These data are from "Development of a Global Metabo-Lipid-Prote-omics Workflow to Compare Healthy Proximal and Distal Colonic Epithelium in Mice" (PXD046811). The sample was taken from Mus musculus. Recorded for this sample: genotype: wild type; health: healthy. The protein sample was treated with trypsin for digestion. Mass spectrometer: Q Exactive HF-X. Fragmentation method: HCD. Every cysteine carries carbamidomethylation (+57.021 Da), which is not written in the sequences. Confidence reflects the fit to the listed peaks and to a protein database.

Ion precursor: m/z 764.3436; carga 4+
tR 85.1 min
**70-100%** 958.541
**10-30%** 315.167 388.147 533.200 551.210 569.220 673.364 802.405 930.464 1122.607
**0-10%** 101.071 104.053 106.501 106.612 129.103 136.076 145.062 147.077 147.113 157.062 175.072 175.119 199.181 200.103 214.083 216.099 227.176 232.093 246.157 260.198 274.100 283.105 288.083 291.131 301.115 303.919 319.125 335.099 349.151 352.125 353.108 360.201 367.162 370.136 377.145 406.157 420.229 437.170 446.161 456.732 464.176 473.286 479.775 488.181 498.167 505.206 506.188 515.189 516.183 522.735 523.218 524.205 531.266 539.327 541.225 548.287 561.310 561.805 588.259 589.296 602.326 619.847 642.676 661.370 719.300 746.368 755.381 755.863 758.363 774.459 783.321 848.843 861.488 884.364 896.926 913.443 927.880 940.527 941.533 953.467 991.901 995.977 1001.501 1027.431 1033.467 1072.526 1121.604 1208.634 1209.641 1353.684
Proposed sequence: KKQDDADQDMMMAGMASQAAQEAELNAR, 0.99
Precursor error: +4.6 ppm
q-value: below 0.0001
Protein's organism: Mus musculus
Measured neutral mass: 3053.345 Da
Order not fixed by the main ion series: Q3-D9, A13-G14
Fragment ions: imm. Q at 101.071; imm. M at 104.053; b_2^2 at 129.103; y_1 at 175.119; y_2 at 246.157; y_3 at 360.201; y_8-H2O^2 at 456.732; y_4 at 473.286; b_9^2 at 522.735; b_10^2 at 588.259; y_5 at 602.326; y_6 at 673.364; b_12^2 at 719.300; b_14^2 at 783.321; y_7 at 802.405; b_15^2 at 848.843; b_16^2 at 884.364; y_8-NH3 at 913.443; b_17^2 at 927.880; y_8 at 930.464; b_18^2 at 991.901; y_9 at 1001.501; b_19^2 at 1027.431; y_10 at 1072.526
Probably mixed in: SSGSSYPSLLQCLK, 2+, precursor 763.88. Ions: y_1 at 147.113; b_2 at 175.072; b_3 at 232.093; y_2 at 260.198; b_4 at 319.125; b_5 at 406.157; y_3 at 420.229; y_4 at 548.287; b_6 at 569.220; y_5 at 661.370; y_6 at 774.459; y_7 at 861.488; y_8 at 958.541; y_9 at 1121.604; y_10 at 1208.634